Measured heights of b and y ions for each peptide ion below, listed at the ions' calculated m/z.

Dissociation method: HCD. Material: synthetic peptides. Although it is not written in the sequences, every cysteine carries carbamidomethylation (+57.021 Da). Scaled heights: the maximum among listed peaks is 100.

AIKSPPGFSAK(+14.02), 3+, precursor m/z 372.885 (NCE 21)
#1 160.102 2 = y3 2+
#2 161.128 6 = y1
#3 185.128 12 = b2
#4 232.166 7 = y2
#5 233.637 12 = y4 2+
#6 249.158 17 = b5 2+
#7 297.684 7 = b6 2+
#8 310.674 9 = y6 2+
#9 313.223 5 = b3
#10 319.198 40 = y3
#11 326.195 5 = b7 2+
#12 359.200 29 = y7 2+
#13 399.729 2 = b8 2+
#14 400.255 15 = b4
#15 402.716 5 = y8 2+
#16 466.266 29 = y4
#17 466.764 70 = y9 2+
#18 497.308 32 = b5
#19 523.287 100 = y5
#20 620.340 39 = y6
#21 651.382 20 = b7
#22 717.393 15 = y7
#23 798.451 1 = b8
#24 804.425 15 = y8

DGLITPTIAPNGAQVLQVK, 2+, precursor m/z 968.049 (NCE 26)
#1 246.181 4 = y2
#2 286.140 61 = b3
#3 374.240 3 = y3
#4 399.224 26 = b4
#5 487.324 3 = y4
#6 500.271 50 = b5
#7 527.306 5 = y10 2+
#8 698.372 4 = b7
#9 718.417 100 = y14 2+
#10 768.941 63 = y15 2+
#11 811.456 17 = b8
#12 825.483 3 = y16 2+
#13 842.509 3 = y8
#14 882.493 23 = b9
#15 956.552 3 = y9
#16 1053.605 96 = y10
#17 1124.642 80 = y11
#18 1237.726 11 = y12
#19 1435.827 100 = y14
#20 1536.874 20 = y15

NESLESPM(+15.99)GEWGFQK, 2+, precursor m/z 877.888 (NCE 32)
#1 147.113 10 = y1
#2 244.093 100 = b2
#3 275.171 10 = y2
#4 331.125 40 = b3
#5 422.240 12 = y3
#6 426.206 33 = y7 2+
#7 444.209 6 = b4
#8 479.261 37 = y4
#9 548.250 18 = y9 2+
#10 573.251 10 = b5
#11 591.766 6 = y10 2+
#12 660.284 5 = b6
#13 665.341 39 = y5
#14 757.336 4 = b7
#15 794.383 5 = y6
#16 851.405 23 = y7
#17 998.440 6 = y8
#18 1095.493 65 = y9
#19 1182.525 44 = y10
#20 1311.567 26 = y11
#21 1424.651 6 = y12
#22 1511.683 6 = y13

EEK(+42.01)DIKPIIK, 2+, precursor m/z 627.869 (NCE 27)
#1 147.113 57 = y1
#2 259.092 10 = b2
#3 260.197 30 = y2
#4 373.281 2 = y3
#5 429.198 21 = b3
#6 470.334 74 = y4
#7 498.826 100 = y8 2+
#8 544.225 17 = b4
#9 554.816 7 = b9 2+
#10 563.348 21 = y9 2+
#11 598.429 50 = y5
#12 657.309 14 = b5
#13 711.513 33 = y6
#14 785.404 2 = b6
#15 826.540 74 = y7
#16 995.541 15 = b8
#17 996.645 29 = y8
#18 1108.625 25 = b9

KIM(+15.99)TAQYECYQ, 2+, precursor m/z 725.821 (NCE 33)
#1 147.076 60 = y1
#2 242.186 5 = b2
#3 310.140 26 = y2
#4 345.186 16 = b6 2+
#5 389.222 19 = b3
#6 426.718 14 = b7 2+
#7 470.170 8 = y3
#8 490.269 7 = b4
#9 491.239 20 = b8 2+
#10 561.307 28 = b5
#11 571.254 5 = b9 2+
#12 689.365 100 = b6
#13 852.428 51 = b7
#14 981.471 76 = b8
#15 1141.502 54 = b9
#16 1304.565 9 = b10

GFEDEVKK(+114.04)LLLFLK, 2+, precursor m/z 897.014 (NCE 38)
#1 147.113 100 = y1
#2 205.097 78 = b2
#3 260.197 94 = y2
#4 334.140 20 = b3
#5 407.265 67 = y3
#6 449.167 27 = b4
#7 520.349 37 = y4
#8 578.209 38 = b5
#9 633.433 16 = y5
#10 637.343 13 = b10 2+
#11 677.278 17 = b6
#12 730.448 12 = y11 2+
#13 746.517 22 = y6
#14 988.655 25 = y7
#15 1047.510 18 = b8
#16 1116.750 21 = y8
#17 1160.595 22 = b9
#18 1215.819 15 = y9
#19 1273.679 17 = b10
#20 1386.763 11 = b11